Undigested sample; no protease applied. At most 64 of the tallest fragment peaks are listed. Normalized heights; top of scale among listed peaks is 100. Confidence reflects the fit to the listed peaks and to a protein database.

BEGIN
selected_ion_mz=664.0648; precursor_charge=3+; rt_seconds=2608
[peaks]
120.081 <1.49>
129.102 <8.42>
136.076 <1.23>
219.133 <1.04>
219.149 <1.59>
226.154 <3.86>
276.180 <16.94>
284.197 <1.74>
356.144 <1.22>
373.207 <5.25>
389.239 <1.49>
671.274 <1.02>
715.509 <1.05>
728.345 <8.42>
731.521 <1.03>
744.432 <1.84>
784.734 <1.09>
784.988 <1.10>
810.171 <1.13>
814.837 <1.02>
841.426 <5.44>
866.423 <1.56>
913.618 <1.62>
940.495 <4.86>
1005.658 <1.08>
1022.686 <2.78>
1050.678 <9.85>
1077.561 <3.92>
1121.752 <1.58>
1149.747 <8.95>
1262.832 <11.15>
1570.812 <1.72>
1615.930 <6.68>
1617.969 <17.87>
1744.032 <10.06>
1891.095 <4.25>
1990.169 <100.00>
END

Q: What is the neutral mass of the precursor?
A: M = (m/z − 1.00728) × 3 = 1989.173 Da.

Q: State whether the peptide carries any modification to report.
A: None.

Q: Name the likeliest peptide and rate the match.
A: VFKKVVVLHVLPEEPKE
Confidence: firm

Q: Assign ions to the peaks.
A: [(120.081, "immonium F"), (219.149, "a2"), (226.154, "PK internal"), (356.144, "PEE internal"), (373.207, "y3"), (728.345, "y6"), (744.432, "y13²⁺"), (841.426, "y7"), (913.618, "b8"), (940.495, "y8"), (1022.686, "a9"), (1050.678, "b9"), (1077.561, "y9"), (1121.752, "a10"), (1149.747, "b10"), (1262.832, "b11"), (1615.930, "y14"), (1617.969, "b14"), (1744.032, "y15"), (1891.095, "y16"), (1990.169, "precursor")]

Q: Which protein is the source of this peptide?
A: Junction adhesion molecule like (JAML, A0AAA9T7J0), residues 152 to 168; number of other genes with the same peptide: 1.